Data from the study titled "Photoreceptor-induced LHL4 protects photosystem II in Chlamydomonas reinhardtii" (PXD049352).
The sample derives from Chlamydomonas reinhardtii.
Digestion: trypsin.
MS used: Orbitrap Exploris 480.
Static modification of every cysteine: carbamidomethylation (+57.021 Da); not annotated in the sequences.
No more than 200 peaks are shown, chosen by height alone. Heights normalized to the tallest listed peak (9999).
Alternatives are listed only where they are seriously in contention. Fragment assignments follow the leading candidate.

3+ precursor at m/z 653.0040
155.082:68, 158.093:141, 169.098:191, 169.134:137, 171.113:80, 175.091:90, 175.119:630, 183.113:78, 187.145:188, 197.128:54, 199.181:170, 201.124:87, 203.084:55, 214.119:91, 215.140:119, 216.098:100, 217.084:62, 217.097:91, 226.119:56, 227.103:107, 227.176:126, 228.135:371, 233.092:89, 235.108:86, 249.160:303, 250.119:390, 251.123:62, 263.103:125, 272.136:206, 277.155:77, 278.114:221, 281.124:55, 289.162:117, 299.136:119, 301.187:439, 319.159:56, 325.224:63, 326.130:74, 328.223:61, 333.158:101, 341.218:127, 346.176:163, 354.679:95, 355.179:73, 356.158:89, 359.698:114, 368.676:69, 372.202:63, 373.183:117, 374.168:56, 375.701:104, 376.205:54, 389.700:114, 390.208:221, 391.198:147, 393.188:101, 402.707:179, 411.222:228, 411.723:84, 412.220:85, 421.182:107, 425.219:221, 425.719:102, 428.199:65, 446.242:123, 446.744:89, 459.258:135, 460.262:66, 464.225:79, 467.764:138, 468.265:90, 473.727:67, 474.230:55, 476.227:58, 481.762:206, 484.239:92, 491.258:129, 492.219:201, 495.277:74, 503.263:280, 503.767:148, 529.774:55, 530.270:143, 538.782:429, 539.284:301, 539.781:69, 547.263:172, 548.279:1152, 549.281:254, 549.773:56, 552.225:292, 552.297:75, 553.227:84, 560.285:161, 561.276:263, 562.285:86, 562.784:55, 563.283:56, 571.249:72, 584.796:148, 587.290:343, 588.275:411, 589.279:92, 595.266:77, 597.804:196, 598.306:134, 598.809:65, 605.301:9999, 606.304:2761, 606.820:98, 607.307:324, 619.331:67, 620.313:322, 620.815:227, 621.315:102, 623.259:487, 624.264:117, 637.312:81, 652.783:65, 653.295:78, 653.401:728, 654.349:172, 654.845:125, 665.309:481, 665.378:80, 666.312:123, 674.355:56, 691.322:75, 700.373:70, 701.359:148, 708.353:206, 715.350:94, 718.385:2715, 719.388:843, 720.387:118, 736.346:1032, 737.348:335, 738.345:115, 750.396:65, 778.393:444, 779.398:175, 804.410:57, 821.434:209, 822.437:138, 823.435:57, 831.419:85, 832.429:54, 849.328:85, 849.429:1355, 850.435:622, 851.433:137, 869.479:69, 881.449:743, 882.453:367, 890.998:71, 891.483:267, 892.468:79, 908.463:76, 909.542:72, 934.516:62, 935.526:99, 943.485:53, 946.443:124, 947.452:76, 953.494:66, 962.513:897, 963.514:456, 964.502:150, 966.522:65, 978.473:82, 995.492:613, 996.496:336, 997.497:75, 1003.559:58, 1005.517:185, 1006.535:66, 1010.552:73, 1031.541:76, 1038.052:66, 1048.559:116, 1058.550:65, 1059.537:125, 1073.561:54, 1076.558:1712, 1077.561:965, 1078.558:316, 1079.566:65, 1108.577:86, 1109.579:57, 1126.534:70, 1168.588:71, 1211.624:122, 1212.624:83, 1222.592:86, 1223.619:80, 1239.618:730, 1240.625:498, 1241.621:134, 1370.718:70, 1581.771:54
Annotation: 158.09: y1-NH3+; 169.10: b2+; 171.11: internal IG; 175.12: y1+; 199.18: internal LL-CO; 216.10: internal TN; 227.10: internal PE; 227.18: internal LL; 228.14: internal LN; 249.16: internal YI-CO; 250.12: internal NY-CO; 251.12: internal NY-CO isotope; 272.14: y2-NH3+; 277.16: internal YI; 278.11: internal NY; 289.16: y2+; 326.13: internal GHM; 341.22: internal LLN; 359.70: y7++; 368.68: b7++; 372.20: y3-H2O+; 373.18: y3-NH3+; 374.17: internal GTTN; 390.21: y3+; 391.20: internal LNY; 421.18: internal PEGH; 425.22: b8++; 425.72: b8++ isotope; 464.23: a5+; 481.76: b9++; 491.26: y4+; 492.22: b5+; 495.28: internal HMLL; 529.77: b10-H2O++; 530.27: y5-H2O+; 538.78: b10++; 539.28: b10++ isotope; 539.78: b10++ 2nd isotope; 548.28: y5+; 549.28: y5+ isotope; 552.23: internal PEGHM; 553.23: internal PEGHM isotope; 587.29: y6-H2O+; 588.28: y6-NH3+; 589.28: y6-NH3+ isotope; 595.27: a6+; 605.30: y6+; 606.30: y6+ isotope; 607.31: y6+ 2nd isotope; 620.31: b11++; 620.82: b11++ isotope; 621.32: b11++ 2nd isotope; 623.26: b6+; 624.26: b6+ isotope; 665.31: internal PEGHML; 666.31: internal PEGHML isotope; 700.37: y7-H2O+; 701.36: y7-NH3+; 708.35: a7+; 718.39: y7+; 719.39: y7+ isotope; 720.39: y7+ 2nd isotope; 736.35: b7+; 737.35: b7+ isotope; 738.35: b7+ 2nd isotope; 821.43: y15-H2O++; 831.42: b8-H2O+; 832.43: b8-H2O+ isotope; 849.43: b8+; 850.44: b8+ isotope; 851.43: b8+ 2nd isotope; 881.45: y8+; 882.45: y8+ isotope; 934.52: a9+; 943.49: y17++; 962.51: b9+; 963.51: b9+ isotope; 978.47: y9-NH3+; 995.49: y9+; 996.50: y9+ isotope; 997.50: y9+ 2nd isotope; 1048.56: a10+; 1058.55: b10-H2O+; 1059.54: b10-NH3+; 1076.56: b10+; 1077.56: b10+ isotope; 1078.56: b10+ 2nd isotope; 1079.57: b10+ 3rd isotope; 1108.58: y10+; 1109.58: y10+ isotope; 1211.62: a11+; 1212.62: a11+ isotope; 1222.59: b11-NH3+; 1239.62: b11+; 1240.63: b11+ isotope; 1241.62: b11+ 2nd isotope
Candidate: APEGHMLLLNYIGGTTNR
Confidence: 99%
Explained intensity: 78%
Backbone bonds with an ion: 15 of 17
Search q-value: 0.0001
From protein: Protoporphyrinogen oxidase (Ppx1, Q9T0P9)
Observed mass: 1955.990 Da